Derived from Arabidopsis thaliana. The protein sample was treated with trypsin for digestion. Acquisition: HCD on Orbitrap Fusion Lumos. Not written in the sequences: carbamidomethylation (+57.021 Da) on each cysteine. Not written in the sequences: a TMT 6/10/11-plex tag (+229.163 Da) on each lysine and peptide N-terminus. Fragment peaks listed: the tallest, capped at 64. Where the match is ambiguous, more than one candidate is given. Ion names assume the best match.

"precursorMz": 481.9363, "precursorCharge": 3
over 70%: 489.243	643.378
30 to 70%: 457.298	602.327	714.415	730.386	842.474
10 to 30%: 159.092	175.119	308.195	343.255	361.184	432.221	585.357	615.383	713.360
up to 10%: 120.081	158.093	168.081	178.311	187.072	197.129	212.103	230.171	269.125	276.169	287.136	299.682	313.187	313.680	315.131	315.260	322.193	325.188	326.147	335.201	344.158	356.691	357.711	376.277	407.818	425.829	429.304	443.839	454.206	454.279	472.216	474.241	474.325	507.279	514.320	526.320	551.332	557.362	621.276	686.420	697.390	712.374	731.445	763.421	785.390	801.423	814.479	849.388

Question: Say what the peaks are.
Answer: 175.119 y1 +R, 361.184 y3 +GE, 432.221 y4 +A, 489.243 y5 +G, 602.327 y6 +L, 730.386 y7 +Q, 801.423 y8 +A, 343.255 b1 +L, 457.298 b2 +N, 643.378 b3 +W, 714.415 b4 +A, 842.474 b5 +Q, 158.093 y1-NH3, 287.136 y2-NH3, 344.158 y3-NH3, 472.216 y5-NH3, 712.374 y7-H2O, 713.360 y7-NH3, 356.691 y7-H2O^2, 697.390 b4-NH3, 315.260 a1, 429.304 a2, 615.383 a3, 686.420 a4, 814.479 a5, 187.072 internal-GE, 313.187 internal-AQL, 315.131 internal-GAGE, 159.092 W immonium, 230.171 cleaved tag

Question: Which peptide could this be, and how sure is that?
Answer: LNWAQLGAGER
Estimated probability: 0.99

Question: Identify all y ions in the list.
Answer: y1, y3, y4, y5, y6, y7 and y8.